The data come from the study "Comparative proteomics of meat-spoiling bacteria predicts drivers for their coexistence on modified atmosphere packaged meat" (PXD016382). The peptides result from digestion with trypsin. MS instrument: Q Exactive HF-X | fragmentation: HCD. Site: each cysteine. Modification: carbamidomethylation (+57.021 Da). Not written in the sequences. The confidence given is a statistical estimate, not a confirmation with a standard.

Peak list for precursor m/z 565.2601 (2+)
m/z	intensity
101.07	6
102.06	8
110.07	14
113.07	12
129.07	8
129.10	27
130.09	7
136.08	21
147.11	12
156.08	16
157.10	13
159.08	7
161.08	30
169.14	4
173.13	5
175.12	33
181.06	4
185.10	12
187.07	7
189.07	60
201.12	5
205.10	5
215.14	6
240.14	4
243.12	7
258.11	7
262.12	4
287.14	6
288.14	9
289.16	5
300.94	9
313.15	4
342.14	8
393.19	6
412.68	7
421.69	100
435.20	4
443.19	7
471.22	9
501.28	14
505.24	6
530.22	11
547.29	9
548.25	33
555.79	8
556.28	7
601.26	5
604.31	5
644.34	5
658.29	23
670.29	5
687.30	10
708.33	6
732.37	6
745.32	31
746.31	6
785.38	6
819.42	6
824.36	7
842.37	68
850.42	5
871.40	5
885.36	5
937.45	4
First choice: GMVPSGASTGEH (high)
PTMs: none | Theoretical neutral mass: 1128.4870 Da | Error: +16.5 ppm
Matched peaks:
  101.07 int GA-CO
  102.06 imm. E
  110.07 imm. H
  129.07 int GA
  156.08 y1
  157.10 int PS-CO
  159.08 int AS
  161.08 a2
  185.10 int PS
  187.07 int GE
  189.07 b2
  288.14 b3
  313.15 int PSGA
  342.14 y3
  412.68 y9-H2O²⁺
  421.69 y9²⁺
  443.19 y4
  471.22 y10²⁺
  530.22 y5
  601.26 y6
  658.29 y7
  745.32 y8
  824.36 y9-H2O
  842.37 y9